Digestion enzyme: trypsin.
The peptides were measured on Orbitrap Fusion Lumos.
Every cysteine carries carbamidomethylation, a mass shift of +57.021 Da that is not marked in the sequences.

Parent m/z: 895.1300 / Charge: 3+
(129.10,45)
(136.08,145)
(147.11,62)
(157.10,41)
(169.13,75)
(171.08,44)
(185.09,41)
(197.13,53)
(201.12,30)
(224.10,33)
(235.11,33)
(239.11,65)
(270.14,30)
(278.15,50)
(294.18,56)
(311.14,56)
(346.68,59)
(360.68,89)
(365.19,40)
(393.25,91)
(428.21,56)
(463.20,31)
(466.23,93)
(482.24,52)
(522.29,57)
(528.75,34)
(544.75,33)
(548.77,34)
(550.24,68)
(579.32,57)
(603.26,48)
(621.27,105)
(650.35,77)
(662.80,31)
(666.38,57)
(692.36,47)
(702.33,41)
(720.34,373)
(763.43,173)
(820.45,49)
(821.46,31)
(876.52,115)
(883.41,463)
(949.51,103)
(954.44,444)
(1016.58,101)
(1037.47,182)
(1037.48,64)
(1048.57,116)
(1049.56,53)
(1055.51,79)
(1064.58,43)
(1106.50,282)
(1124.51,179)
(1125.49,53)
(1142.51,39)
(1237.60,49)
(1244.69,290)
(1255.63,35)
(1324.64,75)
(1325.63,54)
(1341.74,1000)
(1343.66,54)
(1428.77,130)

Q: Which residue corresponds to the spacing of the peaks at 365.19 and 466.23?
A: The difference is 101.04, which corresponds to threonine (T), residue mass 101.05.

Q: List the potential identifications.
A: THSHSAVYATSLSPPVVEQIITSMK, 99%

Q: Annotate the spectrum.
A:
1341.74 → y12
883.41 → b8
954.44 → b9
720.34 → b7
1244.69 → y11
1124.51 → b11-H2O
136.08 → imm(Y)
1428.77 → y13
1048.57 → y9
621.27 → b6
949.51 → y8
466.23 → y4
393.25 → PPVV internal
360.68 → b7++
650.35 → PPVVEQ internal
1324.64 → b13-H2O
169.13 → PV-CO internal
550.24 → b5
239.11 → b2
1037.48 → b10-H2O
147.11 → y1
522.29 → PPVVE internal
579.32 → y5
666.38 → PVVEQI internal
311.14 → b6++
294.18 → PPV internal
197.13 → PV internal
278.15 → y2
1237.60 → b12-H2O
603.26 → b6-H2O
129.10 → y1-H2O
157.10 → SP-CO internal
702.33 → b7-H2O
185.09 → SP internal
365.19 → y3
1142.51 → b11
235.11 → YA internal
463.20 → b4
201.12 → SL internal